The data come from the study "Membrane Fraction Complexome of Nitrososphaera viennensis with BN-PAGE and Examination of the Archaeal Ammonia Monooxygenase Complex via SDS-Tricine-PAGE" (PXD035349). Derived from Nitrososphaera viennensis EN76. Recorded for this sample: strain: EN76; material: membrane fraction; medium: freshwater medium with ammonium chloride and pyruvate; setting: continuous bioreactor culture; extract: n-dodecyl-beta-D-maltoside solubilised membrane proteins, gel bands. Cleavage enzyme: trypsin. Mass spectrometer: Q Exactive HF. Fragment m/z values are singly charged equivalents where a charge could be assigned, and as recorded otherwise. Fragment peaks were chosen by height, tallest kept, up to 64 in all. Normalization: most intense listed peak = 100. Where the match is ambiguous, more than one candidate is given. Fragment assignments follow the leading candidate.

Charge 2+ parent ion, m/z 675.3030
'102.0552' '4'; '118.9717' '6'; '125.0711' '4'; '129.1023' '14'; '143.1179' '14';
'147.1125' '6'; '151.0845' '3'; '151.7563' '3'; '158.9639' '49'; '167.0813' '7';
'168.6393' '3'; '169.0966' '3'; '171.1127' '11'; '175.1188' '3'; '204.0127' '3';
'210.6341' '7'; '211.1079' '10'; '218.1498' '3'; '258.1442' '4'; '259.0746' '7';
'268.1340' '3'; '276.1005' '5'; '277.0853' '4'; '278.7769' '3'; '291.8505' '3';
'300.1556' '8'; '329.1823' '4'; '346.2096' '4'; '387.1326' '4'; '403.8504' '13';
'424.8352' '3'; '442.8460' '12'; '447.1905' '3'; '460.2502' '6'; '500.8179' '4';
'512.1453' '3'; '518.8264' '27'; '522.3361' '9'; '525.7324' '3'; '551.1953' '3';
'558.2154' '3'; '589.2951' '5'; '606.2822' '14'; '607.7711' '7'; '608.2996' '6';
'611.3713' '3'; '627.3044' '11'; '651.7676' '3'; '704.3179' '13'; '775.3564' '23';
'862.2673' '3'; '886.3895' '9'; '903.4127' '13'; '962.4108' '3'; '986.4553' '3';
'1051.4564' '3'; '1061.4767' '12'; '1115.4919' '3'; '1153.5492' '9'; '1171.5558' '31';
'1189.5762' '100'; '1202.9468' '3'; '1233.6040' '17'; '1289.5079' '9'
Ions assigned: {"y1": 147.1125, "y2": 218.1498, "y3": 346.2096, "y4": 460.2502, "y5": 589.2951, "y6": 704.3179, "y7": 775.3564, "y8": 903.4127, "y9^2": 525.7324, "b2": 171.1127, "b3": 300.1556, "b4": 447.1905, "y1-18": 129.1023, "y3-17": 329.1823, "y8-17": 886.3895, "y9-64": 986.4553, "y10-64": 1115.4919, "b5-17": 558.2154, "a2": 143.1179, "E immonium": 102.0552}
Matches:
* GLEM[+15.9949]QADENQAK, probability 0.99
Modified residues: oxidation on M4
Elemental formula: C53H88N16O23S
Calculated mass: 1348.5929 Da
Matched intensity: 26%
Cleavages seen: 10 of 11
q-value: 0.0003
Source protein: Signal recognition particle 54 kDa protein (srp54, A0A060HKW9)
Species: Nitrososphaera viennensis